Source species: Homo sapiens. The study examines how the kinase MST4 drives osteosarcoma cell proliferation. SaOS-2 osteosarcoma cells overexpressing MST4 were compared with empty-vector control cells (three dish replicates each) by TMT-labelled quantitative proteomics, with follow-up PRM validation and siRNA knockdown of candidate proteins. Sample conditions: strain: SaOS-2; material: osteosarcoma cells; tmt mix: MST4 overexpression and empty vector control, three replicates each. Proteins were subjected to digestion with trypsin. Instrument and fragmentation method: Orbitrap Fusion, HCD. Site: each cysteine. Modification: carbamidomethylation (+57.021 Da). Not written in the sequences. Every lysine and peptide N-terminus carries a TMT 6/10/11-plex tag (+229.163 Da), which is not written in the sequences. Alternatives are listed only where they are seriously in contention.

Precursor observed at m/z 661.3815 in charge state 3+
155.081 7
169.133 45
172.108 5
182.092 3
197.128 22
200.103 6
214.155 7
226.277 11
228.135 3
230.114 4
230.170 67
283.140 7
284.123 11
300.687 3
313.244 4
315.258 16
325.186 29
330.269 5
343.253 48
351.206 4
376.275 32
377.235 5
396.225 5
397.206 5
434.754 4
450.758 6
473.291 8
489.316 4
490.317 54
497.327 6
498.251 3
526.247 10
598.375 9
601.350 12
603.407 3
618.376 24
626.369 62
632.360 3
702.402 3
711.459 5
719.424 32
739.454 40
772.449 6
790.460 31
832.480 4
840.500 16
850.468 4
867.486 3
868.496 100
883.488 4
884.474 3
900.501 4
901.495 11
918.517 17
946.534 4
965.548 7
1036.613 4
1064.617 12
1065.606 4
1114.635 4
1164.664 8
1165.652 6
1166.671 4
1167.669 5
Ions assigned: 376.28 y1; 490.32 y2; 618.38 y3; 719.42 y4; 790.46 y5; 918.52 y6; 1114.64 y8; 343.25 b1; 497.33 b3; 626.37 b4; 739.45 b5; 868.50 b6; 965.55 b7; 1064.62 b8; 473.29 y2-17; 601.35 y3-17; 702.40 y4-17; 772.45 y5-18; 900.50 y6-18; 901.50 y6-17; 450.76 y6-18^2; 315.26 a1; 598.38 a4; 711.46 a5; 840.50 a6; 155.08 int. PG; 169.13 int. PV-28; 172.11 int. QA-28; 197.13 int. PV; 200.10 int. QA; 228.14 int. VQ; 230.11 int. TQ; 284.12 int. PGE; 325.19 int. PVQ; 396.23 int. PVQA; 397.21 int. PGEL; 526.25 int. PGELE; 230.17 whole tag
Proposed peptides: {"LPGELEPVQATQNK": 0.99}
Modifications: only the fixed ones; Formula: C82[13C]8H150N20[15N]2O27; Calculated monoisotopic mass: 1981.1250 Da; Mass error: -1.2 ppm; Bonds covered: 12 of 13; Order not fixed by the main ion series: P2-G3